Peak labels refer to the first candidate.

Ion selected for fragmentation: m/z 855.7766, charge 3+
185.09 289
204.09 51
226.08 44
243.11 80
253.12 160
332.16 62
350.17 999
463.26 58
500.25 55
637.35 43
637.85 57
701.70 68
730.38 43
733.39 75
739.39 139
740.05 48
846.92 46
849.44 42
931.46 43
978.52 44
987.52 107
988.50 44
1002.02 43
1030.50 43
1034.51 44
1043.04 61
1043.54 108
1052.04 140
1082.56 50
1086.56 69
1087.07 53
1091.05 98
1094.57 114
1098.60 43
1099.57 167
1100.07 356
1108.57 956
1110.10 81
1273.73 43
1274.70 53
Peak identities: internal PS = 185.09, b2-NH3+ = 226.08, b2+ = 243.11, y2+ = 253.12, y3-H2O+ = 332.16, y3+ = 350.17, y4+ = 463.26, b4+ = 500.25, b8+ = 931.46, b19-H2O++ = 1043.04, b19-NH3++ = 1043.54, b19++ = 1052.04, b20-H2O++ = 1099.57, b20-NH3++ = 1100.07, b20++ = 1108.57
Best hit: NQKESSKEKIQKSKGDDATLPSF - strong
PTMs: none
Formula: C109H181N31O40
Monoisotopic mass: 2564.3082 Da
Share of listed intensity explained: 70%
Cleavages seen: 6 of 22
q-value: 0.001

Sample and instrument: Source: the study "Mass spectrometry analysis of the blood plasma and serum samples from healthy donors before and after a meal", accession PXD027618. The analysed material came from Homo sapiens. Sample conditions: material: blood serum; clinical group: healthy; extract: endogenous peptides (below 10 kDa ultrafiltrate, C18 desalted). Proteolytic digestion was not part of the sample preparation. The mass spectrometer used for acquisition was Q Exactive HF.